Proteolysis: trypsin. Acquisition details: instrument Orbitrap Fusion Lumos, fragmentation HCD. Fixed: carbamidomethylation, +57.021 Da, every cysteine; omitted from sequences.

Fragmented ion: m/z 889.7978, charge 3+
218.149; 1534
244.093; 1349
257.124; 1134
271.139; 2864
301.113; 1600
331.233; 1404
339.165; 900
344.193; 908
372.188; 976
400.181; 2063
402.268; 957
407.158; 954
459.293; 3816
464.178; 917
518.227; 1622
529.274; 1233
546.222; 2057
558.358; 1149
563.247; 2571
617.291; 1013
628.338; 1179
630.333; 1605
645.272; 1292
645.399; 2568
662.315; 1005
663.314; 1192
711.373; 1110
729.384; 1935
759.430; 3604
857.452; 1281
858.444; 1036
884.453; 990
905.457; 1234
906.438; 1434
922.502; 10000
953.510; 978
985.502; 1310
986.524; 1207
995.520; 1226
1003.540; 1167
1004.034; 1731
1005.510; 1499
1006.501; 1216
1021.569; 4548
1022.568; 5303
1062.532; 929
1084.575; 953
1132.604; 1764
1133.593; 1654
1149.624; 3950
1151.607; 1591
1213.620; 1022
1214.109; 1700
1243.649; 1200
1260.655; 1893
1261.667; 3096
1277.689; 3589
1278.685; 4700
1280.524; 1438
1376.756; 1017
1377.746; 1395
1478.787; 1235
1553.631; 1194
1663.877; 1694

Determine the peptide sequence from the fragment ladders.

Charge 3+ and m/z 889.7978 put the neutral mass of the precursor at 2666.372 Da.

y series from the C-terminal end, starting value H2O + H+ (19.018):
y2 218.149: +199.131 = perhaps A + K (order unknown)
y3 331.233: +113.084 = L/I
y4 402.268: +71.035 = A
y5 459.293: +57.025 = G
y6 558.358: +99.065 = V
y7 645.399: +87.041 = S
y8 759.430: +114.031 = N
y9 922.502: +163.072 = Y
y10 1021.569: +99.067 = V
y11 1149.624: +128.055 = Q
y12 1277.689: +128.065 = Q
y13 1376.756: +99.067 = V
Whole peptide (MH+) minus the last y ion: 1290.62 = a gap, left open

b ladder (N-terminus first), start = proton (1.007):
b? 271.139: +270.132 = perhaps N + R (order unknown)
b? 400.181: +129.042 = E
b? 563.247: +163.066 = Y
b? 662.315: +99.068 = V
b? 1005.510: +343.195 = a gap, left open
b? 1062.532: +57.022 = G

From b 1062.532, y 1376.756 and the neutral mass: 229.10 = perhaps Q + T (order unknown)

So far the sequence reads [270.132 Da]EYV[343.195 Da]G[229.10 Da]VQQVYNSVGAL[199.131 Da], with masses in place of the unread parts. Mass does not tell L from I, so L stands for either.

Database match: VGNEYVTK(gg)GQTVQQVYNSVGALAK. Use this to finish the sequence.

270.132 Da is VGN, whose residues add up to 270.133.
343.195 Da is TK(gg), whose residues add up to 343.186.
229.10 Da is QT, whose residues add up to 229.106.
199.131 Da is AK, whose residues add up to 199.132.
Calculated mass 2666.366 Da; observed 2666.372 Da.

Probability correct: 0.99
Ion assignments:
218.149  y2
331.233  y3
402.268  y4
459.293  y5
558.358  y6
645.399  y7
759.430  y8
922.502  y9
1021.569  y10
1149.624  y11
1277.689  y12
1376.756  y13
1003.540  y18²⁺
271.139  b3
400.181  b4
563.247  b5
662.315  b6
1005.510  b8
1062.532  b9
905.457  y9-NH3
1132.604  y11-NH3
1260.655  y12-NH3
630.333  y12-H2O²⁺
546.222  b5-NH3
372.188  a4
244.093  int NE
257.124  int QQ
301.113  int GNE
344.193  int TK(gg)
407.158  int NEY
464.178  int GNEY
529.274  int TK(gg)GQ
1004.034  y18²⁺ isotope
1022.568  y10 isotope
1278.685  y12 isotope